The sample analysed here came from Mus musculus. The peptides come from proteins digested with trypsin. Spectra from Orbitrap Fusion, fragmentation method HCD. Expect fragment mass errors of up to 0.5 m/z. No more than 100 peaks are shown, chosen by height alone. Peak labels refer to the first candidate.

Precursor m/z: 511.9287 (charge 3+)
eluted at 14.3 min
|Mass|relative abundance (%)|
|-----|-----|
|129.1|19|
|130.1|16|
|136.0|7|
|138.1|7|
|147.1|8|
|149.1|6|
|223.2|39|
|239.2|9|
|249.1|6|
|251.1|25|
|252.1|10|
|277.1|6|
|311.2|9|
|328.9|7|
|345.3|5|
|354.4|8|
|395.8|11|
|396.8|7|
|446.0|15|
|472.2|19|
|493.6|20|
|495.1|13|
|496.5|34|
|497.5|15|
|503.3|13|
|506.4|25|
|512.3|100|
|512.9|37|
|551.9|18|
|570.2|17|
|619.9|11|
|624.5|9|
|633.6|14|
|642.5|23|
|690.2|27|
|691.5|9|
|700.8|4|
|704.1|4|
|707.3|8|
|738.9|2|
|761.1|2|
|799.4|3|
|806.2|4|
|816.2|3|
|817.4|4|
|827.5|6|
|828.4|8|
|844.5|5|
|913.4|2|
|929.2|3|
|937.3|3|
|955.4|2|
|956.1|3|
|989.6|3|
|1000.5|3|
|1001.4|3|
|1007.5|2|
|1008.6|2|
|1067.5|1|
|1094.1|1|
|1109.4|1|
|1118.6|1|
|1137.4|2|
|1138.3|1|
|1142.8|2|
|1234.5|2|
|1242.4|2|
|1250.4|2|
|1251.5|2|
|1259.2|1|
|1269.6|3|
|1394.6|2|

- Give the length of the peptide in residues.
  Its length is 12 residues.

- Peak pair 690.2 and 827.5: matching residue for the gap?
  The peaks are 137.3 apart, matching histidine (H) with residue mass 137.1.

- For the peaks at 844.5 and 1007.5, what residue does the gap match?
  The gap is 163.0, which matches tyrosine (Y), residue mass 163.1.

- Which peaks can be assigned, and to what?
  223.2 a2+, 690.2 b5+, 251.1 b2+, 642.5 y10++, 129.1 y1-H2O+, 570.2 y5+, 633.6 y10-H2O++ or y10-NH3++, 147.1 y1+, 354.4 y6++, 707.3 y6+, 136.0 Imm-Y, 827.5 b6+, 844.5 y7+, 1007.5 y8+, 1250.4 b10+, 1008.6 y8+ M+1

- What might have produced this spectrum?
  HIYLYHHTQGHK (0.99)

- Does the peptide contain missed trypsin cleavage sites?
  No missed cleavages.

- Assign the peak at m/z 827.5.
  Identity of m/z 827.5: b6+ - the first 6 residues (HIYLYH), charge 1+.